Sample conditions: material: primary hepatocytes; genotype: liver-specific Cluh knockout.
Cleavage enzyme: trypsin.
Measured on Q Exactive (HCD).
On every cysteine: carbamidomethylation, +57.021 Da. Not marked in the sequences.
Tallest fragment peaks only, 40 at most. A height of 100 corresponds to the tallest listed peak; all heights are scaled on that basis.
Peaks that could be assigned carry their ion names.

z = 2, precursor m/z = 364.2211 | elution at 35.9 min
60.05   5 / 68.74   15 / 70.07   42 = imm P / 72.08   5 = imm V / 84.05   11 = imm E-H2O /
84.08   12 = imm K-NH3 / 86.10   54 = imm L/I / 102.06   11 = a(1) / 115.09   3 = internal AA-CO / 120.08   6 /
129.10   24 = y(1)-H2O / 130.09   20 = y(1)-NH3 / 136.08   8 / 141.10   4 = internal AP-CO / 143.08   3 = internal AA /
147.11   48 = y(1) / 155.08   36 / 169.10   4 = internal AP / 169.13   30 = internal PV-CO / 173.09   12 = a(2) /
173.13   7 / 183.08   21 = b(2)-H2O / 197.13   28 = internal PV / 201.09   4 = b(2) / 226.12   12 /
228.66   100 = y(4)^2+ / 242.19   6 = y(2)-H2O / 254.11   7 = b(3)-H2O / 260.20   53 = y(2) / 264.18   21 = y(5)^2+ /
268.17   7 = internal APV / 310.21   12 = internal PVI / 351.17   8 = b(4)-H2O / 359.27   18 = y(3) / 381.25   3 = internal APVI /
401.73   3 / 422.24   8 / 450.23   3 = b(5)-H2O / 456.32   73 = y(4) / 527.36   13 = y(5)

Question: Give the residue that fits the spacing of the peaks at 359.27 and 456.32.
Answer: For a gap of 97.05, the match is proline (P), with residue mass 97.05.

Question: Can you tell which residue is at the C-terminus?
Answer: It is lysine (K).

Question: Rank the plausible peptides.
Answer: EAAPVIK (98%)